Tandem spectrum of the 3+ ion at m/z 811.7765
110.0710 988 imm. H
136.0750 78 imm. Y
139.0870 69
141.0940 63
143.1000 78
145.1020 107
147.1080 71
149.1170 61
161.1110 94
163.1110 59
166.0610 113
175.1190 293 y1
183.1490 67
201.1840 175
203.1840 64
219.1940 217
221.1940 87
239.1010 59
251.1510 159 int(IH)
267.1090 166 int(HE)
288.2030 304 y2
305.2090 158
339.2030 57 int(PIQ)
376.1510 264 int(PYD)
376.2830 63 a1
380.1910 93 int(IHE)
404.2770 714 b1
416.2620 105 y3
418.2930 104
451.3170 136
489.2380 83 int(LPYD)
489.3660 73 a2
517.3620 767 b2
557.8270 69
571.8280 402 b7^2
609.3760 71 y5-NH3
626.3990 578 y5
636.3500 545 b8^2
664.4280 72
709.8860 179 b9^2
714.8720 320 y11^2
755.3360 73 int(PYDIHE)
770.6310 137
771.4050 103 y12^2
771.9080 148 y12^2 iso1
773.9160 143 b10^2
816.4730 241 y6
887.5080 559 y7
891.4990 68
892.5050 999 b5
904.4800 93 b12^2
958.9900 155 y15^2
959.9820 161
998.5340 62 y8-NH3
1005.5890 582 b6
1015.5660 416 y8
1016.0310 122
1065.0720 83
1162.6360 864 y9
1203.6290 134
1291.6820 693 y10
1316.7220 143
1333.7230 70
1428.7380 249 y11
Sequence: [+304.2054]-VLPYDIHEFQAW[+3.9949]PIQLR
Chance of being right: 0.90
Close rivals: none close
Chemical formula: C108[13C]7H173N28[15N]O29 | Precursor mass error: -3.4 ppm | Share of listed intensity explained: 80% | Source protein: Heat shock protein Hsp70 (HSP70F, B7GE61) | Protein's organism: Phaeodactylum tricornutum | Measured neutral mass: 2432.308 Da

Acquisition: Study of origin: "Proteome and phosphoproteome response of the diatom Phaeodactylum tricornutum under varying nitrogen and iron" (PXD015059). Taxonomy: Phaeodactylum tricornutum. Sample details: material: cells. Proteins were digested with trypsin. The mass spectrometer used for acquisition was LTQ Orbitrap Velos.